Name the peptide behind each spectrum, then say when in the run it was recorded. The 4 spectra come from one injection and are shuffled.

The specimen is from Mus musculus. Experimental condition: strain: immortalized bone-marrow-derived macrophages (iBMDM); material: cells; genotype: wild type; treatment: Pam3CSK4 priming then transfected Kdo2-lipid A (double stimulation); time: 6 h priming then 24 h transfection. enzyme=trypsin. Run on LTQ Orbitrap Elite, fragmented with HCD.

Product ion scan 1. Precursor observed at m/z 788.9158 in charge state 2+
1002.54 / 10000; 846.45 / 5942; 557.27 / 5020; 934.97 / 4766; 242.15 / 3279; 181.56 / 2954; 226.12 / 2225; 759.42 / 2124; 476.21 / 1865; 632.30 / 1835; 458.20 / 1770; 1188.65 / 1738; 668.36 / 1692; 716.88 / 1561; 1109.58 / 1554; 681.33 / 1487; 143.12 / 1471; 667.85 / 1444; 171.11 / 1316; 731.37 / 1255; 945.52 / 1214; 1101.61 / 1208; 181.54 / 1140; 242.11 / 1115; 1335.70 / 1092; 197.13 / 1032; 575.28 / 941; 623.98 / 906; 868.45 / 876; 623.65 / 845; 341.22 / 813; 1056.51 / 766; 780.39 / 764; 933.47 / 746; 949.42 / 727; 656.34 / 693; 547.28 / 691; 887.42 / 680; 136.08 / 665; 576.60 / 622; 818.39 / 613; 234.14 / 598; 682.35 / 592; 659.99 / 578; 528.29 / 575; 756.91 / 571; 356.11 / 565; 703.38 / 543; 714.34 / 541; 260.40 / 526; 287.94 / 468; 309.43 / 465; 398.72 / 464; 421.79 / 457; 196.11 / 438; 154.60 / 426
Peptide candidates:
  [+57.0215]-SPFSVGVSPSLDLSK [85%]
Identified fragments:
| m/z | ion |
|---|---|
| 1002.54 | y10 |
| 846.45 | y8 |
| 557.27 | b5-H2O |
| 759.42 | y7 |
| 476.21 | b4 |
| 632.30 | b6 |
| 458.20 | b4-H2O |
| 1188.65 | y12 |
| 668.36 | y13++ |
| 716.88 | y14++ |
| 731.37 | b7 |
| 945.52 | y9 |
| 1101.61 | y11 |
| 242.11 | b2 |
| 1335.70 | y13 |
| 575.28 | b5 |
| 780.39 | parent-NH3++ |
| 547.28 | a5 |
| 818.39 | b8 |
| 234.14 | y2 |
| 703.38 | a7 |
Retention time: 94.9 min

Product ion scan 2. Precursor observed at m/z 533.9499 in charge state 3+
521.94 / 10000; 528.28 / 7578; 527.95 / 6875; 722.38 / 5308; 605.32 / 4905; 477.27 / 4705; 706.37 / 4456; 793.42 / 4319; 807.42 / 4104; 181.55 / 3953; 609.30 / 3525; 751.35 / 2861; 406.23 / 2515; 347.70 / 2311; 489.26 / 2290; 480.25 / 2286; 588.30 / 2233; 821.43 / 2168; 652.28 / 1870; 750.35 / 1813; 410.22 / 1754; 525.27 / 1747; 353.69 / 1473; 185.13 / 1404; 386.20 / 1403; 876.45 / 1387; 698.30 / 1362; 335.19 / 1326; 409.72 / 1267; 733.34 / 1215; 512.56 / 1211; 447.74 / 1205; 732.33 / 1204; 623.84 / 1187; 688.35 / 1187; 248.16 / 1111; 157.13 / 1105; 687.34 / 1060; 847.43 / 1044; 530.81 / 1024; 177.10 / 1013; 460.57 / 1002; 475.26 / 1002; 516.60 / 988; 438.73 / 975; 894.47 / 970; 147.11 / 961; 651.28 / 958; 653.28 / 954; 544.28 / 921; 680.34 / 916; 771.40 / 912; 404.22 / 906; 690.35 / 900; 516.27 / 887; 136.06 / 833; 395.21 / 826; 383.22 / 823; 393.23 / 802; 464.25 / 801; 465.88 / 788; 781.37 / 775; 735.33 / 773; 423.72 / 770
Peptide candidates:
  ALAHSEIATTQAASTK [99%]
Identified fragments:
| m/z | ion |
|---|---|
| 528.28 | parent-H2O+++ 13C |
| 527.95 | parent-H2O+++ |
| 722.38 | b7 |
| 605.32 | y6 |
| 477.27 | y5 |
| 706.37 | y7 |
| 793.42 | b8 |
| 807.42 | y8 |
| 609.30 | b6 |
| 406.23 | y4 |
| 489.26 | b10-H2O++ |
| 480.25 | b5 |
| 588.30 | y6-NH3 |
| 353.69 | y7++ |
| 185.13 | b2 |
| 876.45 | b9-H2O |
| 335.19 | y3 |
| 447.74 | b9++ |
| 248.16 | y2 |
| 157.13 | a2 |
| 438.73 | b9-H2O++ |
| 894.47 | b9 |
| 147.11 | y1 |
| 404.22 | y8++ |
| 395.21 | y8-H2O++ |
Retention time: 41.4 min

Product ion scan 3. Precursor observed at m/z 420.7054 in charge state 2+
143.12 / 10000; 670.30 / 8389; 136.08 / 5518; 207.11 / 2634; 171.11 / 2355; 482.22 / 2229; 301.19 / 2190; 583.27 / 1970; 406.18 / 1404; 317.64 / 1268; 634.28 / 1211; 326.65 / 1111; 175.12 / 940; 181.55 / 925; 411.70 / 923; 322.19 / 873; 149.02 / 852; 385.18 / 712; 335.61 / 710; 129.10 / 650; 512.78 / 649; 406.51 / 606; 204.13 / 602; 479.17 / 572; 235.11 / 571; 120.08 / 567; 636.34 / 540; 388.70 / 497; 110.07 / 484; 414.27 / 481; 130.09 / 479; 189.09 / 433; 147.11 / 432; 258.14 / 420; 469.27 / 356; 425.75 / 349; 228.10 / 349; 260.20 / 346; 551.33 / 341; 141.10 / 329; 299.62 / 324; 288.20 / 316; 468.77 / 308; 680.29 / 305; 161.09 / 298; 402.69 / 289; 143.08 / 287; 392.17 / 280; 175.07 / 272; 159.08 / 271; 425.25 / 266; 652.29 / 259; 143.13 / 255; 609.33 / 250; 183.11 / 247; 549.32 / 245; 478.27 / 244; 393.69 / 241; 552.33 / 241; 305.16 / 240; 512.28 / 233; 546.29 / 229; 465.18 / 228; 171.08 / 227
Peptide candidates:
  GLSTC[+57.0215]FR [98%]
Identified fragments:
| m/z | ion |
|---|---|
| 143.12 | a2 |
| 670.30 | y5 |
| 171.11 | b2 |
| 482.22 | y3 |
| 583.27 | y4 |
| 326.65 | y5-H2O++ |
| 175.12 | y1 |
| 411.70 | parent-H2O++ |
| 322.19 | y2 |
| 120.08 | imm F |
| 189.09 | internal ST |
| 258.14 | b3 |
| 161.09 | internal ST-CO |
| 652.29 | y5-H2O |
| 305.16 | y2-NH3 |
| 171.08 | internal ST-H2O |
Retention time: 53.1 min

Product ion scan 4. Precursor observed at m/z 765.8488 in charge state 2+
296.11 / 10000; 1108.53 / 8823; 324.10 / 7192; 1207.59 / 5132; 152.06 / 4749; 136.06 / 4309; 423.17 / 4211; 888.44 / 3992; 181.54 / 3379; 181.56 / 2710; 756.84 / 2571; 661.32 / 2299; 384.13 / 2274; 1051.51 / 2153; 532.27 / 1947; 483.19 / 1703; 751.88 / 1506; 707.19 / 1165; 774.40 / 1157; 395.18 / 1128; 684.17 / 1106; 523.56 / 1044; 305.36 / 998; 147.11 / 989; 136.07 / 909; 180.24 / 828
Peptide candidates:
  C[+57.0215]YVGYNIEQEQK [99%]
Identified fragments:
| m/z | ion |
|---|---|
| 296.11 | a2 |
| 1108.53 | y9 |
| 324.10 | b2 |
| 1207.59 | y10 |
| 423.17 | b3 |
| 888.44 | y7 |
| 756.84 | parent-H2O++ |
| 661.32 | y5 |
| 1051.51 | y8 |
| 532.27 | y4 |
| 774.40 | y6 |
| 395.18 | a3 |
| 147.11 | y1 |
| 136.07 | imm Y |
Retention time: 63.2 min